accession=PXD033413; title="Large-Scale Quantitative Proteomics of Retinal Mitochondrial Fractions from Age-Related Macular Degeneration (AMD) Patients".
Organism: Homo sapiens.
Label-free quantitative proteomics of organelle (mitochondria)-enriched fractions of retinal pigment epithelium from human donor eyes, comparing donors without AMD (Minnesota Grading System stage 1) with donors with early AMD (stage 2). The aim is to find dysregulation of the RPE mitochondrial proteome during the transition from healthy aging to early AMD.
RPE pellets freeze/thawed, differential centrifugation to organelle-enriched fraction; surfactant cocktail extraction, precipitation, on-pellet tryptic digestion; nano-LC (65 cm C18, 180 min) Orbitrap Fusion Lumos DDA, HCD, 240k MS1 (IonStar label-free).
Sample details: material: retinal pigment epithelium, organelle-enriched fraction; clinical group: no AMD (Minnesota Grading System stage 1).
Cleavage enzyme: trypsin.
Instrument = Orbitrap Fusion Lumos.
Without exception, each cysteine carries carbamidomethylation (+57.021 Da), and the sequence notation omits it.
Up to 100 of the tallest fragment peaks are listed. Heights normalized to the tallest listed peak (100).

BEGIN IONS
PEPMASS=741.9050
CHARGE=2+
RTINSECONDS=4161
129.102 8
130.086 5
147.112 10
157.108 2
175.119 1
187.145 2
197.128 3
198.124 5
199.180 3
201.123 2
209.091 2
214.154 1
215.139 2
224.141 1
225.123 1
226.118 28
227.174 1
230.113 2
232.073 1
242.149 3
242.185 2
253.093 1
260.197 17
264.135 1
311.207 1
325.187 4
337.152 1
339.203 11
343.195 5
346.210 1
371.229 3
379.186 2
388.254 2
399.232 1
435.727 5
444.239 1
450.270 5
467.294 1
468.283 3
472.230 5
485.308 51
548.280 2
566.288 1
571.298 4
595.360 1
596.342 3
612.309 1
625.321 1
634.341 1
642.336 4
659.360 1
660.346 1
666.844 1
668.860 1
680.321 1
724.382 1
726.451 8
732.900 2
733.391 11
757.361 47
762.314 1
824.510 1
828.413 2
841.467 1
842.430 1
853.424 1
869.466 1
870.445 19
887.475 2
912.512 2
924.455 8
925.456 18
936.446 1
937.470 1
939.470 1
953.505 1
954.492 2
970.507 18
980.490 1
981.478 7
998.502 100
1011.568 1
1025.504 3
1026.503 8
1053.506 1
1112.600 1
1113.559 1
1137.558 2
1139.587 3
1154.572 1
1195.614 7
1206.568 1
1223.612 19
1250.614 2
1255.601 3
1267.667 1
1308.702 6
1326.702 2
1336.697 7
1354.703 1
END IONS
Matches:
  RWEVADLQPQLK [secure, 99%]
Formula: C67H107N19O19; Theoretical neutral mass: 1481.7991 Da; Error: -2.4 ppm; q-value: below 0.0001; Protein: Cytochrome b-c1 complex subunit 2, mitochondrial (UQCRC2, P22695); Location: 148-159; Taxon: Homo sapiens; Measured neutral mass: 1481.795 Da; Order not shown by the fragments: W2-E3
Ion assignments: 147.11 y1, 260.20 y2, 388.25 y3, 485.31 y4, 726.45 y6, 841.47 y7, 912.51 y8, 1326.70 y11, 472.23 b3, 571.30 b4, 642.34 b5, 757.36 b6, 379.19 b6^2, 870.45 b7, 435.73 b7^2, 998.50 b8, 548.28 b9^2, 1223.61 b10, 612.31 b10^2, 1336.70 b11, 129.10 y1-H2O, 130.09 y1-NH3, 242.19 y2-H2O, 371.23 y3-NH3, 467.29 y4-H2O, 468.28 y4-NH3, 596.34 y5-NH3, 1308.70 y11-H2O, 853.42 b7-NH3, 980.49 b8-H2O, 981.48 b8-NH3, 660.35 b11-NH3^2, 444.24 a3, 970.51 a8, 1195.61 a10, 732.90 prec-H2O^2, 733.39 prec-NH3^2, 198.12 internal QP-CO, 214.15 internal LQ-CO, 226.12 internal QP, 242.15 internal LQ, 339.20 internal LQP
Likely also present: ITQLTPFNGYAGAK, 2+, precursor 740.89. Ions: 215.14 b2, 343.20 b3, 346.21 y4, 566.29 y6, 924.46 y9, 1025.50 y10